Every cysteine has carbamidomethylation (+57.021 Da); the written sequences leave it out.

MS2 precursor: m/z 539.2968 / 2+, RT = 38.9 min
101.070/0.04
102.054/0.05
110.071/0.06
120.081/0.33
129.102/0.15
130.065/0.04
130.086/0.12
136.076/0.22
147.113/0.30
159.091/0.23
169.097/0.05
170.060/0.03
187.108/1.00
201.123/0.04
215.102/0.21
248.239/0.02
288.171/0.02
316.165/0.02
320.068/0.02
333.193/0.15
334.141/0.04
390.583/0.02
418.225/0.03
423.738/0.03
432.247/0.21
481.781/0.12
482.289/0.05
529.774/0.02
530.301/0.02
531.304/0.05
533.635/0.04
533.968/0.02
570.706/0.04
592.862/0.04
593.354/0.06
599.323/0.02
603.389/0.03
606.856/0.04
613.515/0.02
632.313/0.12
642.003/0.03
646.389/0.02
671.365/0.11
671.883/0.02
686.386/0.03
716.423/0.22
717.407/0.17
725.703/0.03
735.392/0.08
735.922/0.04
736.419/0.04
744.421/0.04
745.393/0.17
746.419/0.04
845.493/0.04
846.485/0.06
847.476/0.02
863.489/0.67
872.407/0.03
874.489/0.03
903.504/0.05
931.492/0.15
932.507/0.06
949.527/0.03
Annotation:
* 147.113 = y1 +K
* 333.193 = y2 +W
* 716.423 = y5 +NRI
* 863.489 = y6 +F
* 432.247 = y6(2+)
* 481.781 = y7(2+) +V
* 215.102 = b2 +DV
* 632.313 = b5 +FNR
* 745.393 = b6 +I
* 931.492 = b7 +W
* 129.102 = y1-H2O
* 130.086 = y1-NH3
* 316.165 = y2-NH3
* 423.738 = y6-NH3(2+)
* 187.108 = a2
* 717.407 = a6
* 531.304 = internal FNRI
* 120.081 = immonium F
* 159.091 = immonium W
Likeliest peptide: DVFNRIWK
Certainty: firm, 99%
Alternative assignments: none
Formula: C51H76N14O12 | Mass error: +2.2 ppm | Matched intensity: 70% | Cleavages seen: 6 of 7 | Protein match: GTPase IMAP family member 7 (GIMAP7, Q8NHV1) | Protein positions: 275-282 | Organism: Homo sapiens | Precursor neutral mass: 1076.579 Da

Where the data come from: Organism(s): Homo sapiens. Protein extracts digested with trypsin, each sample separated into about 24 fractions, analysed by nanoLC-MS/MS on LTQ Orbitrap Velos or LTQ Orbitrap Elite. The peptides come from proteins digested with trypsin. Ions fragmented via HCD.